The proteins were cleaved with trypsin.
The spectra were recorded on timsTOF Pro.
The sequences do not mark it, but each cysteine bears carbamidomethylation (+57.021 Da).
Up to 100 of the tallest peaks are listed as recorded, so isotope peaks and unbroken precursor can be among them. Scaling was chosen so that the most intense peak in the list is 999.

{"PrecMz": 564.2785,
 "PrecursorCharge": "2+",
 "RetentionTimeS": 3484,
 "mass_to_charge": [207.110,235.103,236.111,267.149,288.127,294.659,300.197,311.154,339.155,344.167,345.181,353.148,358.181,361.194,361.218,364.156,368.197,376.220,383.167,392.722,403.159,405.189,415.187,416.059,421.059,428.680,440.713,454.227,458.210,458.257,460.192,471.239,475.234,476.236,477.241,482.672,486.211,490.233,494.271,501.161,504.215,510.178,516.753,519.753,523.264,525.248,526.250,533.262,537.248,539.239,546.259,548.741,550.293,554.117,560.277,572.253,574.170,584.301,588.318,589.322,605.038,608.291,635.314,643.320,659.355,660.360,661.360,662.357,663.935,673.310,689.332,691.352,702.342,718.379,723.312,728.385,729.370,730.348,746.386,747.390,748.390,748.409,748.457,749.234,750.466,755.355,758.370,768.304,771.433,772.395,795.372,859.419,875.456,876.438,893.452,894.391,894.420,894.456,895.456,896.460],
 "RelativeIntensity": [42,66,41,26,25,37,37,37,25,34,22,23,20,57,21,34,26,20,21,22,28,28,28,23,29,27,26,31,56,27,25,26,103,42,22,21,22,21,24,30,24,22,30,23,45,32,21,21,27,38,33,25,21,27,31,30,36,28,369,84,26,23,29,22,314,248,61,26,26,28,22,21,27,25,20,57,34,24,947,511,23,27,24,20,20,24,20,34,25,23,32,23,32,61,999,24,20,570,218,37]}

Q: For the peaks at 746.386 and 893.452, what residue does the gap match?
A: The difference is 147.066, which corresponds to phenylalanine (F), residue mass 147.068.

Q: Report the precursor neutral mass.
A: 1126.542 Da, obtained as 2 × (m/z − 1.00728).

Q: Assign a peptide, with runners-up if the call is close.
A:
#1 SFFSALNWR	0.99

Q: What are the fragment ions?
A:
- a2, 207.110
- b2, 235.103
- y4²⁺, 294.659
- y2-NH3, 344.167
- y2, 361.194
- y3-NH3, 458.210
- y3, 475.234
- y3 isotope, 476.236
- y3 2nd isotope, 477.241
- y4, 588.318
- y4 isotope, 589.322
- b6-H2O, 635.314
- y5, 659.355
- y5 isotope, 660.360
- y5 2nd isotope, 661.360
- y5 3rd isotope, 662.357
- y6, 746.386
- y6 isotope, 747.390
- y6 2nd isotope, 748.390
- y7, 893.452
- y7 isotope, 894.456
- y7 2nd isotope, 895.456
- y7 3rd isotope, 896.460

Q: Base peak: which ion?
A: At m/z 893.452 the ion is y7, which denotes the last 7 residues (FSALNWR), charge 1+.

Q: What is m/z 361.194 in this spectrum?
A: mz=361.194; ion=y2; description=the last 2 residues (WR), charge 1+